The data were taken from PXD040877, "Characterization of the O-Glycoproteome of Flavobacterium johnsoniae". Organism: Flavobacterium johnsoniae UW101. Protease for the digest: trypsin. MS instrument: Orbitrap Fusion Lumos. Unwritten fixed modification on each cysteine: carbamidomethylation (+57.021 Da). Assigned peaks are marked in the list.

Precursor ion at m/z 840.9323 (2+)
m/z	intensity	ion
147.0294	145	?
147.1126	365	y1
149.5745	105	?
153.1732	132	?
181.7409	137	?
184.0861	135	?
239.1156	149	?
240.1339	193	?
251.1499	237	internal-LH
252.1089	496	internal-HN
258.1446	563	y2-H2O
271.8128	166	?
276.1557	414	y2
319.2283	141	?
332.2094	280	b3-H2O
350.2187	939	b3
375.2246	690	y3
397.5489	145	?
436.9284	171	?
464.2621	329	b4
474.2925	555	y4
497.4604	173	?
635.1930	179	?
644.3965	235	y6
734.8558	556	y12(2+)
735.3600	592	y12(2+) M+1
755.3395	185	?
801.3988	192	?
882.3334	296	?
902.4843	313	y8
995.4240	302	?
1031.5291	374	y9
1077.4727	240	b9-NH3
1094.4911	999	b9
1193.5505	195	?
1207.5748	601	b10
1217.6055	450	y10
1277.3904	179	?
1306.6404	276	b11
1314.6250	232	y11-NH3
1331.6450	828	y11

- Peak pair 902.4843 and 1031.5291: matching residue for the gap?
  The gap amounts to 129.0448; the matching residue is glutamate (E) at residue mass 129.0426.

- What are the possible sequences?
  VLHNWEEEGIVVEK (very strong)

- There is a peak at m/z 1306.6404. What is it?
  The signal at m/z 1306.6404 corresponds to b11, namely the first 11 residues (VLHNWEEEGIV), charge 1+.

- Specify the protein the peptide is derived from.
  DNA topoisomerase 1 (topA, A5FIU3), residues 760 to 773.

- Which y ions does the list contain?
  y1, y2, y3, y4, y6, y8, y9, y10, y11 and y12.